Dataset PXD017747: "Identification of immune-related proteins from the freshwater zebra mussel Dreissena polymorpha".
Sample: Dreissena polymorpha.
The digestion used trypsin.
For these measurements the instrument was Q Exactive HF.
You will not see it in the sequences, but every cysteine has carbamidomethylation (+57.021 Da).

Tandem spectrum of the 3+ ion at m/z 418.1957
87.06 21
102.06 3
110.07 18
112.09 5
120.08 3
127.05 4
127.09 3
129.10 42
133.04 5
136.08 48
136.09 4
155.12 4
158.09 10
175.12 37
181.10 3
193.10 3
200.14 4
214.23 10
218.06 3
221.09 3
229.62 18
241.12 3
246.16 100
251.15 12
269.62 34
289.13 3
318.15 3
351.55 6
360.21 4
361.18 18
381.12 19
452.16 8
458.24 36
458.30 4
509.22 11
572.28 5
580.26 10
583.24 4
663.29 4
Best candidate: KCGYATNPDAR
Probability correct: 99%
Calculated mass: 1251.5666 Da | Bonds covered: 8 of 10 | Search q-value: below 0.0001 | Taxon: Dreissena polymorpha | Precursor neutral mass: 1251.565 Da
Identified fragments:
87.06 21 imm(N)
102.06 3 ?
110.07 18 ?
112.09 5 imm(R-NH3)
120.08 3 ?
127.05 4 ?
127.09 3 ?
129.10 42 ?
133.04 5 imm(C(cam))
136.08 48 imm(Y)
136.09 4 ?
155.12 4 ?
158.09 10 y1-NH3
175.12 37 y1
181.10 3 y3^2
193.10 3 GY-CO internal
200.14 4 ?
214.23 10 ?
218.06 3 CG internal
221.09 3 GY internal
229.62 18 y4^2
241.12 3 ?
246.16 100 y2
251.15 12 ?
269.62 34 ?
289.13 3 b2
318.15 3 ?
351.55 6 ?
360.21 4 ?
361.18 18 y3
381.12 19 CGY internal
452.16 8 CGYA internal
458.24 36 y4
458.30 4 ?
509.22 11 b4
572.28 5 y5
580.26 10 b5
583.24 4 ?
663.29 4 b6-H2O